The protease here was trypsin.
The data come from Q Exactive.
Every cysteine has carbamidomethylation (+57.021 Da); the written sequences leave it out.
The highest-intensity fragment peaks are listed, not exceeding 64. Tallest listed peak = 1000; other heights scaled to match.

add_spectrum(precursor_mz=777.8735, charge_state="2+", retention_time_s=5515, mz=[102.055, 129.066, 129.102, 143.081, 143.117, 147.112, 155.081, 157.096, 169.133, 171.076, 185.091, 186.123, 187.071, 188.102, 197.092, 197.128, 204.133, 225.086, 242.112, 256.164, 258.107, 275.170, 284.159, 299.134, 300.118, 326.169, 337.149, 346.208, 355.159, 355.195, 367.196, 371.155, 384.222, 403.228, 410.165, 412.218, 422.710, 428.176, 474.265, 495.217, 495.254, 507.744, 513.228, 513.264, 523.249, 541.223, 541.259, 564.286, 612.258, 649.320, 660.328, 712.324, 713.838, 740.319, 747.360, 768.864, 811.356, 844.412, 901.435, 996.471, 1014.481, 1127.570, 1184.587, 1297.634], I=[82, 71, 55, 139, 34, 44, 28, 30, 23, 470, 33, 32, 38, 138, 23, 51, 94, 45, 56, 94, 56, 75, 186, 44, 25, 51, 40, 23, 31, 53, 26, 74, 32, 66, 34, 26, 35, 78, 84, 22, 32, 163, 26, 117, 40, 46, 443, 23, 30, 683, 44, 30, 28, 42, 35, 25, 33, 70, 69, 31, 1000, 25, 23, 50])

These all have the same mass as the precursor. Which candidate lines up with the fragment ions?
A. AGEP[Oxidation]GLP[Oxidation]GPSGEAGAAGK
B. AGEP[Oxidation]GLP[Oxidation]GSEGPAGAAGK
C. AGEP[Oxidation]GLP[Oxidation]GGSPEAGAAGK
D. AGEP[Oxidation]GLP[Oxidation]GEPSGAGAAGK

AGEP[Oxidation]GLP[Oxidation]GPSGEAGAAGK (A). Matching b and y ions: 24 for A, 22 for B, 22 for C and 22 for D.

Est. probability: 0.90
Interpreted peaks: immonium E (102.055); b(2) (129.066); y(1)-H2O (129.102); int AA (143.081); y(1) (147.112); int GP (155.081); int PS-CO (157.096); int P[Oxidation]G (171.076); int PS (185.091); y(2)-H2O (186.123); int GE (187.071); y(2) (204.133); int GPS (242.112); b(3) (258.107); y(3) (275.170); int P[Oxidation]GL (284.159); int GPSG (299.134); int GEP[Oxidation] (300.118); y(4) (346.208); int P[Oxidation]GPS (355.159); b(4) (371.155); y(5) (403.228); b(5)-H2O (410.165); y(10)^2 (422.710); b(5) (428.176); y(6) (474.265); y(12)^2 (507.744); a(6) (513.264); b(6)-H2O (523.249); int P[Oxidation]GPSGE (541.223); b(6) (541.259); y(13)^2 (564.286); y(15)^2 (649.320); y(8) (660.328); y(16)^2 (713.838); y(9) (747.360); parent-H2O^2 (768.864); y(10) (844.412); y(11) (901.435); y(12)-H2O (996.471); y(12) (1014.481); y(13) (1127.570); y(14) (1184.587); y(15) (1297.634)